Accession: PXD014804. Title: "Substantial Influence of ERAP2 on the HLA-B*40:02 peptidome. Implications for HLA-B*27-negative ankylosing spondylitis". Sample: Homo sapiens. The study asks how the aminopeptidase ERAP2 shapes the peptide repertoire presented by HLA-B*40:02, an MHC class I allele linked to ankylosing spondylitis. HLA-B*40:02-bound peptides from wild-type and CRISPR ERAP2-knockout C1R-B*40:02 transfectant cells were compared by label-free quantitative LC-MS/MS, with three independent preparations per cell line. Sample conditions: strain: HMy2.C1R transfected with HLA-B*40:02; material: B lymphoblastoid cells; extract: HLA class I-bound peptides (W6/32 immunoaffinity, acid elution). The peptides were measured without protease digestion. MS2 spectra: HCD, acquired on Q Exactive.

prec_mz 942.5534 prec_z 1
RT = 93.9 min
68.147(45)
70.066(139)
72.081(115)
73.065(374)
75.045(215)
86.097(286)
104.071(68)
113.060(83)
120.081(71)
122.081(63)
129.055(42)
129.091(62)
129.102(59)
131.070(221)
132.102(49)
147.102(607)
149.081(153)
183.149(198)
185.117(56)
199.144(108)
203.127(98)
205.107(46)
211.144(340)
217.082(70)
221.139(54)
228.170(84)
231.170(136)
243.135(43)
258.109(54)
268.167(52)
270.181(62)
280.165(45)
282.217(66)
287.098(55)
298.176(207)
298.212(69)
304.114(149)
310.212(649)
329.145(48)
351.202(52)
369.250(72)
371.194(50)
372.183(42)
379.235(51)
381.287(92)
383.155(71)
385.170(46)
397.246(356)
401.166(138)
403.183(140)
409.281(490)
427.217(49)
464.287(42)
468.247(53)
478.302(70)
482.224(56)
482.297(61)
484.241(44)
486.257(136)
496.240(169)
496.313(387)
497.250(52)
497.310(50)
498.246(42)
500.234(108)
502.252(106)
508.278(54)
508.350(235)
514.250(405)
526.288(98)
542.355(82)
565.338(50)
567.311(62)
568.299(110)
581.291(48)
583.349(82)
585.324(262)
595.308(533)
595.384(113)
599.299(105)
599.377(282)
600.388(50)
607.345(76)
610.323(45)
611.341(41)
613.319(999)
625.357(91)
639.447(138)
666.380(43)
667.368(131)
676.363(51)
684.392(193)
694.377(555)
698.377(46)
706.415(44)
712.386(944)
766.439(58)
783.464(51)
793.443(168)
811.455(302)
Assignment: SESPIVVVL
Assignment confidence: 99%
Other contenders: none in contention
Modified residues: none
Molecular formula: C43H75N9O14
Monoisotopic mass: 941.5433 Da
Intensity explained: 54%
Bond coverage: 7 of 8
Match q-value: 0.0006
Measured neutral mass: 941.546 Da
Order taken from the database: S1-E2
Peak annotations:
m/z 613.319: b6
m/z 712.386: b7
m/z 310.212: internal PIV
m/z 694.377: b7-H2O
m/z 595.308: b6-H2O
m/z 409.281: internal PIVV
m/z 514.250: b5
m/z 397.246: internal SPIV
m/z 811.455: b8
m/z 86.097: L/I immonium
m/z 585.324: a6
m/z 508.350: internal PIVVV
m/z 298.176: internal SPI
m/z 684.392: a7
m/z 496.240: b5-H2O
m/z 793.443: b8-H2O
m/z 304.114: b3
m/z 70.066: P immonium
m/z 401.166: b4
m/z 639.447: y6
m/z 231.170: y2
m/z 486.257: a5
m/z 72.081: V immonium
m/z 383.155: b4-H2O
m/z 217.082: b2
m/z 298.212: internal VVV
m/z 783.464: a8
m/z 427.217: internal ESPI
m/z 132.102: y1
m/z 280.165: internal SPI-H2O